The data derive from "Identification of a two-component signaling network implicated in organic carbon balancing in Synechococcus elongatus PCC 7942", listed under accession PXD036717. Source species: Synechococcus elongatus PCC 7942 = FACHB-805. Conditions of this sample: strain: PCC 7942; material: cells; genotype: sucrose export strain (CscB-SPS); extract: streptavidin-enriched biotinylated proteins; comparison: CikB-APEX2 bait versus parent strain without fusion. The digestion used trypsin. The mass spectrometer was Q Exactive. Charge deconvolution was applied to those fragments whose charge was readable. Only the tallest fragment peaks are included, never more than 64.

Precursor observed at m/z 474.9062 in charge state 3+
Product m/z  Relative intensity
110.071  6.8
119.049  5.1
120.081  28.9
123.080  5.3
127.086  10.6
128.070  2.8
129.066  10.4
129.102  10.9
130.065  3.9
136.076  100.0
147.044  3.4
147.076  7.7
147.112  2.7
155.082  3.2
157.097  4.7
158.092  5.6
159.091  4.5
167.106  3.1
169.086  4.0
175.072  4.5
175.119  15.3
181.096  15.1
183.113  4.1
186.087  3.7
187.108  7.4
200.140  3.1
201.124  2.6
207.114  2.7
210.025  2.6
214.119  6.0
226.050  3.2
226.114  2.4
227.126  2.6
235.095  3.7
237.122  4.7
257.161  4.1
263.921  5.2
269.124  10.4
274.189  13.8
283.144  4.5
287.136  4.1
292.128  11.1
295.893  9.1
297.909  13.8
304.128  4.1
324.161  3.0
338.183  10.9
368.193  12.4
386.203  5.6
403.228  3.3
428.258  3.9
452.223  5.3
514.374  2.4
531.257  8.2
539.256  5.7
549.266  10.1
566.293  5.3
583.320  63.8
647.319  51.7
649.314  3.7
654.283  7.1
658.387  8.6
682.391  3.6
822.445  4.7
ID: VGGATYQVPM(+15.99)EVR, probability 99%
Elemental formula: C61H99N17O20S
Explained intensity: 58%
Bond coverage: 8 of 12
Neutral mass: 1421.697 Da
Stretches of unproven order: V1-G2, A4-T5, Q7-V8, P9-M10
What each peak is: int(GA) at 129.07, a2 at 129.10, imm Y at 136.08, b2 at 157.10, y1-NH3 at 158.09, y1 at 175.12, int(GGA) at 186.09, b3 at 214.12, y2-NH3 at 257.16, y2 at 274.19, int(GGAT) at 287.14, int(YQ) at 292.13, y5 2+ at 324.16, b5-H2O at 368.19, b5 at 386.20, y3 at 403.23, b6-H2O at 531.26, b6 at 549.27, y5-CH4SO at 583.32, y5 at 647.32, y6-CH4SO at 682.39